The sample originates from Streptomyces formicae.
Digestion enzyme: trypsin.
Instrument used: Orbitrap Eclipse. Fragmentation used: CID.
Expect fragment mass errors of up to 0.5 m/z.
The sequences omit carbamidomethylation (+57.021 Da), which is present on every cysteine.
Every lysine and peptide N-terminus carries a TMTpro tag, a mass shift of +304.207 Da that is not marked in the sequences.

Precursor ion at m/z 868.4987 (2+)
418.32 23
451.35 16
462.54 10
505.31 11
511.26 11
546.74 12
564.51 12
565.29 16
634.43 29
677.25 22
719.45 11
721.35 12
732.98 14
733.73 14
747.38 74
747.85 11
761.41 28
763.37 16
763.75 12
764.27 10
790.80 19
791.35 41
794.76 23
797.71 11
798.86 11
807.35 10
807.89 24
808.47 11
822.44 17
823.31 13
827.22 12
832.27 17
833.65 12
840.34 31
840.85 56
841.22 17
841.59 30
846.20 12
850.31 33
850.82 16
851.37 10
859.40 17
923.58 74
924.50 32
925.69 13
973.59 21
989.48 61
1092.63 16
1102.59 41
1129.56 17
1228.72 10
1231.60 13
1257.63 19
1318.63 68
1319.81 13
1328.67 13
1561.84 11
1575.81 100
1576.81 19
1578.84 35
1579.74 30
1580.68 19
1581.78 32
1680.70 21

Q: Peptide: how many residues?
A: Number of residues: 13.

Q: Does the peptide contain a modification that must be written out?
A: None to report.

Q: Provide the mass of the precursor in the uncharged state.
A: In daltons, 1734.983, from (m/z − 1.00728) × 2.

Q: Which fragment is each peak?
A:
* 451.35 = y3 +YLR
* 763.37 = y7
* 989.48 = y9 +PE
* 1102.59 = y10 +L
* 1231.60 = y11 +E
* 1318.63 = y12 +S
* 418.32 = b1 +L
* 505.31 = b2 +S
* 634.43 = b3 +E
* 747.38 = b4 +L
* 973.59 = b6 +PE
* 1129.56 = b8 +GV
* 1228.72 = b9 +V
* 1561.84 = b12 +GYL
* 719.45 = a4
* 859.40 = precursor-H2O^2
* 1319.81 = y12 iso1

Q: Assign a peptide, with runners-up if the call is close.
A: LSELPEGVVGYLR - near certain

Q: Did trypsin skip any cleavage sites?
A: None present.